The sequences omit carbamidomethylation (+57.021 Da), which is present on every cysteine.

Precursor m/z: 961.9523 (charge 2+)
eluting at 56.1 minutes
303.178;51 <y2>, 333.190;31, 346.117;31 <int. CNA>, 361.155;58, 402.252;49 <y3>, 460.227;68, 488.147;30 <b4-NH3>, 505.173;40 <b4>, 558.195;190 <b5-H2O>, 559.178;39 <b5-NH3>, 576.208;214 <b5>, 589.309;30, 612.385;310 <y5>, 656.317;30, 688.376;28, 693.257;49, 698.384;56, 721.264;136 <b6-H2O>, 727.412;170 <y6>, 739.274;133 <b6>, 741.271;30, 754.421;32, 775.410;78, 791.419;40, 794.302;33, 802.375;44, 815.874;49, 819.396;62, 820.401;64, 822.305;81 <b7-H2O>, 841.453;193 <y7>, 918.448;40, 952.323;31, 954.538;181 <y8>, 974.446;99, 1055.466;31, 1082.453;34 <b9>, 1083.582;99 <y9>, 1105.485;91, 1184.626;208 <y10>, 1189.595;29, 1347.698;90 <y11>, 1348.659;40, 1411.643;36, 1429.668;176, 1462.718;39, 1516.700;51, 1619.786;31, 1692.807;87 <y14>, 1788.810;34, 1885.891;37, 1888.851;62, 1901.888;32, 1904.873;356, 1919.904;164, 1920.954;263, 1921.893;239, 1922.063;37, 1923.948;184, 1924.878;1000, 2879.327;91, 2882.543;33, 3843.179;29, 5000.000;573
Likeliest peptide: ETCNAYTELNDPLVQR
ID confidence: favoured, 65%
Alternative assignments: ETCNAYTELNDPIVQR (outside chance, 35%)
The sequence fits with Ile and with Leu.
Probable co-eluting peptide: SCLVLCNSNVSVQQWK (2+), giving b3 361.155, b4 460.227, y4 589.309, y5 688.376, y6 775.410, y10 1189.595, y12 1462.718

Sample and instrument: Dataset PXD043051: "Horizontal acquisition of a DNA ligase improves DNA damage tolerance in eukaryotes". The sample material stems from Adineta vaga. The proteins were cleaved with trypsin. The experiment used timsTOF Pro as its mass spectrometer.